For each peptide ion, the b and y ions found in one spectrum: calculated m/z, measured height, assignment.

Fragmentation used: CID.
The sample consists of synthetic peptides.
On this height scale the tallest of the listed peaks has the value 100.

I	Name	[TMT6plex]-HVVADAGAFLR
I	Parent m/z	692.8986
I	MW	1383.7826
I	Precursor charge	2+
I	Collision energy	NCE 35
peak_mz;RA;annotation
367.229;23;b1
376.219;2;b5²⁺
411.737;2;b6²⁺
435.271;1;y3
440.248;7;b7²⁺
466.298;23;b2
475.766;8;b8²⁺
549.301;2;b9²⁺
563.330;3;y5
565.366;14;b3
605.843;1;b10²⁺
634.367;100;y6
636.403;12;b4
749.394;7;y7
751.430;80;b5
820.431;13;y8
822.467;4;b6
879.489;2;b7
919.500;30;y9
950.526;7;b8
1018.568;28;y10
1097.594;6;b9
1210.678;7;b10

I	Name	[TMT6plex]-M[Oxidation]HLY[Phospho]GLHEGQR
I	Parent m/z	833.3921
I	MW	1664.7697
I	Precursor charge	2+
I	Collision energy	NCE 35
peak_mz;RA;annotation
303.178;6;y2
313.654;33;y5²⁺
360.199;100;y3
370.196;2;y6²⁺
377.206;39;b1
398.707;5;y7²⁺
464.203;4;b5²⁺
489.242;72;y4
514.265;40;b2
520.221;4;y8²⁺
520.746;2;b6²⁺
576.763;4;y9²⁺
589.275;51;b7²⁺
626.300;70;y5
627.349;58;b3
645.293;40;y10²⁺
653.796;27;b8²⁺
682.307;10;b9²⁺
739.385;77;y6
746.336;17;b10²⁺
796.406;53;y7
870.378;28;b4
927.400;7;b5
1039.436;47;y8
1040.484;49;b6
1152.520;43;y9
1177.543;41;b7
1289.579;59;y10
1306.585;37;b8
1363.607;13;b9
1491.665;27;b10

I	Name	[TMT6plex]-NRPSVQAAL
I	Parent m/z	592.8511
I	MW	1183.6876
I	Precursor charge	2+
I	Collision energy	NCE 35
peak_mz;RA;annotation
203.139;2;y2
342.703;2;b4²⁺
344.213;3;b1
392.237;3;b5²⁺
402.235;1;y4
456.267;45;b6²⁺
491.785;68;b7²⁺
500.314;10;b2
501.303;1;y5
527.304;100;b8²⁺
684.399;1;b4
685.388;6;y7
783.467;6;b5
841.489;2;y8
911.526;9;b6
982.563;7;b7
1053.600;3;b8

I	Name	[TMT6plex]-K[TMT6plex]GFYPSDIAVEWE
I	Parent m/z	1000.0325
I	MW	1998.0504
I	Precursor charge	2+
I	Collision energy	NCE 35
peak_mz;RA;annotation
334.140;1;y2
562.251;2;y4
569.837;2;b6²⁺
587.428;3;b1
627.350;51;b7²⁺
633.288;2;y5
644.450;2;b2
683.892;17;b8²⁺
719.411;56;b9²⁺
746.372;4;y6
768.945;48;b10²⁺
791.518;5;b3
833.466;100;b11²⁺
926.506;54;b12²⁺
948.431;5;y8
954.581;16;b4
1045.484;4;y9
1051.634;2;b5
1138.666;3;b6
1208.547;2;y10
1253.693;11;b7
1366.777;4;b8
1412.637;2;y12
1437.814;4;b9
1536.883;4;b10
1665.925;2;b11

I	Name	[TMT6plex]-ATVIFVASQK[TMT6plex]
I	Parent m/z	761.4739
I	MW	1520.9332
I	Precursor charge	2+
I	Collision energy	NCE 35
peak_mz;RA;annotation
301.207;16;b1
376.276;27;y1
402.255;24;b2
501.323;70;b3
504.334;14;y2
591.366;50;y3
614.407;100;b4
662.403;79;y4
860.544;46;b6
908.540;94;y6
931.581;45;b7
1018.613;12;b8
1021.624;63;y7
1120.693;25;y8
1146.672;9;b9
1221.740;33;y9

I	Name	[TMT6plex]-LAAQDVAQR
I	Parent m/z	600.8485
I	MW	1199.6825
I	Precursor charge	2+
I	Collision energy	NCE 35
peak_mz;RA;annotation
175.119;2;y1
343.254;14;b1
374.215;3;y3
414.291;14;b2
473.283;92;y4
485.328;8;b3
588.310;3;y5
613.387;6;b4
716.369;4;y6
728.414;100;b5
787.406;13;y7
827.482;16;b6
858.443;29;y8
898.520;13;b7
1026.578;12;b8

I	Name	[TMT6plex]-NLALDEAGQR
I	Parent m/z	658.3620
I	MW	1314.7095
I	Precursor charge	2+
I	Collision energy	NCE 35
peak_mz;RA;annotation
344.213;20;b1
360.199;2;y3
430.217;8;y8²⁺
431.236;45;y4
457.297;17;b2
528.334;23;b3
560.279;92;y5
641.418;18;b4
675.306;8;y6
756.445;100;b5
788.390;10;y7
859.427;21;y8
885.488;36;b6
956.525;11;b7
972.511;13;y9
1013.547;5;b8
1141.605;7;b9

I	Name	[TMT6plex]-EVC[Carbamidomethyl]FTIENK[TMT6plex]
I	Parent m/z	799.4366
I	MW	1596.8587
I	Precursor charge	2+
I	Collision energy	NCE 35
peak_mz;RA;annotation
359.213;69;b1
376.276;27;y1
458.281;46;b2
490.319;77;y2
618.312;48;b3
619.361;79;y3
620.334;8;y8²⁺
732.445;42;y4
765.380;46;b4
833.493;59;y5
866.428;50;b5
979.512;45;b6
980.561;59;y6
1108.555;81;b7
1140.592;100;y7
1222.598;28;b8
1239.661;78;y8

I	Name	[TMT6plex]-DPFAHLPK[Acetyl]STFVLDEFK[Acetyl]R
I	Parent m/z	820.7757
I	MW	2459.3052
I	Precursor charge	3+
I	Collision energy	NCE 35
peak_mz;RA;annotation
345.197;10;b1
399.211;22;b5²⁺
442.250;3;b2
455.753;10;b6²⁺
492.293;5;y3
504.279;1;b7²⁺
548.295;1;y8²⁺
589.318;17;b3
598.819;1;y9²⁺
621.336;15;y4
632.848;8;b9²⁺
642.335;2;y10²⁺
660.355;26;b4
683.372;3;b10²⁺
727.388;10;y11²⁺
736.362;14;y5
756.906;13;b11²⁺
775.914;100;y12²⁺
797.414;35;b5
806.440;13;b12²⁺
832.456;8;y13²⁺
849.446;30;y6
862.982;4;b13²⁺
900.986;2;y14²⁺
910.498;61;b6
920.496;15;b14²⁺
936.504;2;y15²⁺
948.515;15;y7
985.017;8;b15²⁺
1007.551;1;b7
1010.039;3;y16²⁺
1058.551;18;b16²⁺
1095.583;13;y8
1143.604;8;b17²⁺
1196.631;9;y9
1264.689;2;b9
1283.663;18;y10
1453.769;2;y11
1550.821;19;y12
1663.905;1;y13

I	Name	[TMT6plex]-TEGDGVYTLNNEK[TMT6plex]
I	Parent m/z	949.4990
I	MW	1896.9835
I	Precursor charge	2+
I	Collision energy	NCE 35
peak_mz;RA;annotation
331.218;5;b1
376.276;16;y1
460.260;14;b2
505.318;5;y2
517.282;4;b3
619.361;11;y3
632.309;100;b4
633.848;18;y9²⁺
689.330;9;b5
719.872;1;y11²⁺
733.404;17;y4
788.399;23;b6
846.488;11;y5
951.462;1;b7
1052.510;6;b8
1110.599;28;y7
1165.594;7;b9
1209.668;1;y8
1266.689;87;y9
1279.637;5;b10
1381.716;3;y10
1393.680;6;b11
1438.738;18;y11
1522.722;11;b12
1567.780;5;y12

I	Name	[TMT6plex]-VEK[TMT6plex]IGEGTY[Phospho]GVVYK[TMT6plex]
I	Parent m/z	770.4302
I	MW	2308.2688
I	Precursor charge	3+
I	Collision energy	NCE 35
peak_mz;RA;annotation
329.239;9;b1
376.276;22;y1
408.273;19;b3²⁺
458.281;15;b2
464.815;32;b4²⁺
493.326;29;b5²⁺
539.339;58;y2
557.847;100;b6²⁺
569.791;2;y7²⁺
586.358;32;b7²⁺
636.882;18;b8²⁺
638.407;56;y3
691.334;2;y10²⁺
747.876;3;y11²⁺
758.397;52;b9²⁺
786.907;15;b10²⁺
794.497;28;y5
815.539;6;b3
836.442;64;b11²⁺
885.976;51;b12²⁺
926.505;10;y12²⁺
928.623;10;b4
967.507;16;b13²⁺
985.645;4;b5
991.026;10;y13²⁺
1037.527;20;y6
1114.687;7;b6
1138.575;8;y7
1171.709;2;b7
1195.596;29;y8
1381.660;8;y10
1494.744;3;y11